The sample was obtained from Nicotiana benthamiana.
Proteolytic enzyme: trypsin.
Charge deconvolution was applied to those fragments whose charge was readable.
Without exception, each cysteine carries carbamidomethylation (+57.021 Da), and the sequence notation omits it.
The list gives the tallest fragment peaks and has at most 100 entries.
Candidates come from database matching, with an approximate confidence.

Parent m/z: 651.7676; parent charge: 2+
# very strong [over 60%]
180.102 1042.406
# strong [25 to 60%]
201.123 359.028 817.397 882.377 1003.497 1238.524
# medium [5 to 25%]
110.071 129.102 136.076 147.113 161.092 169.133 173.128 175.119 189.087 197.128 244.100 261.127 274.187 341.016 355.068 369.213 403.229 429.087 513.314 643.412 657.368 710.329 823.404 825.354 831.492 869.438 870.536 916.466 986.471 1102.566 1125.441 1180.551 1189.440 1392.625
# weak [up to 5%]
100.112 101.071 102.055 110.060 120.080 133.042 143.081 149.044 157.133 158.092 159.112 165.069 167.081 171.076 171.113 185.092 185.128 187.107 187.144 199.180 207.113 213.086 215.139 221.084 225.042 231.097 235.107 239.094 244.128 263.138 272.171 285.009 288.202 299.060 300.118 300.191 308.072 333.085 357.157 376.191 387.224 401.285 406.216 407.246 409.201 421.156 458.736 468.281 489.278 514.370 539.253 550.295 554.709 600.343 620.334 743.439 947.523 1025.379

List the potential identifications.
LM(ox)CGDCFEVR
Probability: 0.99

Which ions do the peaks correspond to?
m/z 102.06: immonium E
m/z 120.08: immonium F
m/z 133.04: immonium C(cam)
m/z 158.09: y1-NH3
m/z 175.12: y1
m/z 197.13: b2-CH4SO
m/z 261.13: b2
m/z 274.19: y2
m/z 333.09: internal-CGD
m/z 357.16: b3-CH4SO
m/z 403.23: y3
m/z 421.16: b3
m/z 550.30: y4
m/z 710.33: y5
m/z 825.35: y6
m/z 882.38: y7
m/z 1025.38: y8-NH3
m/z 1042.41: y8
m/z 1125.44: y9-CH4SO
m/z 1189.44: y9

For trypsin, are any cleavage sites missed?
No site was missed.